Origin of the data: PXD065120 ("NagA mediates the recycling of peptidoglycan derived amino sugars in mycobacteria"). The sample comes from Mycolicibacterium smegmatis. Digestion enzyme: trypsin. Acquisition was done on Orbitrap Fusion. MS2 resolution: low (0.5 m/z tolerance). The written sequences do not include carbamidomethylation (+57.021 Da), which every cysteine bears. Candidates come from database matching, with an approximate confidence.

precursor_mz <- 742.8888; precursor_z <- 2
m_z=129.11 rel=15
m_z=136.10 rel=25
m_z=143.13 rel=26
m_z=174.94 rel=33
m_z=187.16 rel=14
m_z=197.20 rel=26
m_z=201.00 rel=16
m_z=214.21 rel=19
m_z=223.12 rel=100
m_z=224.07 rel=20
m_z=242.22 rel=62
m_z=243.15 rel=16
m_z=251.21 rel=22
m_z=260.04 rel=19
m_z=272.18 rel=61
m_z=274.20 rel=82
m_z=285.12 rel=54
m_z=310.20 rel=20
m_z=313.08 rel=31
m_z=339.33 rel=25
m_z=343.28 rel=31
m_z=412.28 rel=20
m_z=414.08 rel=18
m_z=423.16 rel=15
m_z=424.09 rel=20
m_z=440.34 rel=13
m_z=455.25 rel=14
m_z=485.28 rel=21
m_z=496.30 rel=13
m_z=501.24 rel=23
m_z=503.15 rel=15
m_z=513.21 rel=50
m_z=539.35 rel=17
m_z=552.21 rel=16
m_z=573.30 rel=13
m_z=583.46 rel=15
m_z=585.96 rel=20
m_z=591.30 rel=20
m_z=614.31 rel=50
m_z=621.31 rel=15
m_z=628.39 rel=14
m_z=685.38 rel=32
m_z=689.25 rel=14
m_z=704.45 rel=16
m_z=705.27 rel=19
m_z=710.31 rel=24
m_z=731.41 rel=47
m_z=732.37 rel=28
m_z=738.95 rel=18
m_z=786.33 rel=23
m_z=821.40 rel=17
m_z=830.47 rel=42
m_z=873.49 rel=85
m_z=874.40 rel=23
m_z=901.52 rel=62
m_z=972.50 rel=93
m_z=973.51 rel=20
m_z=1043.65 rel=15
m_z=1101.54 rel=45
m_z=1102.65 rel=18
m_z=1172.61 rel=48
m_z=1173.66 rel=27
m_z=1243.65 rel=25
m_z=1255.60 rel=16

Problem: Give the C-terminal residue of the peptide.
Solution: Arginine, i.e. R.

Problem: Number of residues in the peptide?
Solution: 15 residues long.

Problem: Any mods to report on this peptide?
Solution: No modifications to list.

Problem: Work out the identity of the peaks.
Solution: b2 at 143.13, a3 at 214.21, b3 at 242.22, y2 at 274.20, b4 at 313.08, a6 or y4-18 at 485.28, y4 at 503.15, b6 at 513.21, y5-18 at 614.31, y6 at 731.41, y6 13C at 732.37, y7 at 830.47, y8 at 901.52, y9 at 972.50, y9 13C at 973.51, y10 at 1101.54, y10 13C at 1102.65, y11 at 1172.61, y11 13C at 1173.66, y12 at 1243.65

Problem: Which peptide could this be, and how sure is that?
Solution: AAVAAEAAVVENDVR (prob. 99%)